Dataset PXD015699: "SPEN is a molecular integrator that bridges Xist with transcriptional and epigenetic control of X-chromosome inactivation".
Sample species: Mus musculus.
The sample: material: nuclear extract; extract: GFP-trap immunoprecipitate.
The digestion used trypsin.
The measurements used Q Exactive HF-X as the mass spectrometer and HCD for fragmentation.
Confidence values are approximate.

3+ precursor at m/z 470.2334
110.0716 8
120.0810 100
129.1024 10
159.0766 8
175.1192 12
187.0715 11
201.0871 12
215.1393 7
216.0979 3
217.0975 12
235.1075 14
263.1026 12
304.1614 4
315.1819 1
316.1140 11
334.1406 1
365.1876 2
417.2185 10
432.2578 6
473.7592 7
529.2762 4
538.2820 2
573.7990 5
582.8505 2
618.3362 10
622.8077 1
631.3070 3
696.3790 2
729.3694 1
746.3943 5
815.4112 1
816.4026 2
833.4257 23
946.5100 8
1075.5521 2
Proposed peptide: FDAEISQWKER
Reliability: very strong, 99%
Mods: none | Elemental formula: C63H93N17O20 | Precursor mass error: +0.1 ppm | Matched intensity: 87% | Bond coverage: 10 of 10 | Protein match: E3 SUMO-protein ligase RanBP2 (Ranbp2, Q9ERU9) | Location: 1882-1892 | Taxon: Mus musculus | Residues whose order the peaks leave open: none
Interpreted peaks:
- 120.08: Imm-F
- 159.08: int. DA-CO
- 175.12: y1+
- 187.07: int. DA
- 201.09: int. AE
- 216.10: int. SQ
- 235.11: a2+
- 263.10: b2+
- 304.16: y2+
- 315.18: int. WK
- 316.11: int. DAE
- 334.14: b3+
- 365.19: y5-NH3++
- 417.22: y6++
- 432.26: y3+
- 473.76: y7++
- 529.28: y8-H2O++
- 538.28: y8++
- 573.80: y9++
- 618.34: y4+
- 631.31: y10++
- 729.37: y5-NH3+
- 746.39: y5+
- 815.41: y6-H2O+
- 816.40: y6-NH3+
- 833.43: y6+
- 946.51: y7+
- 1075.55: y8+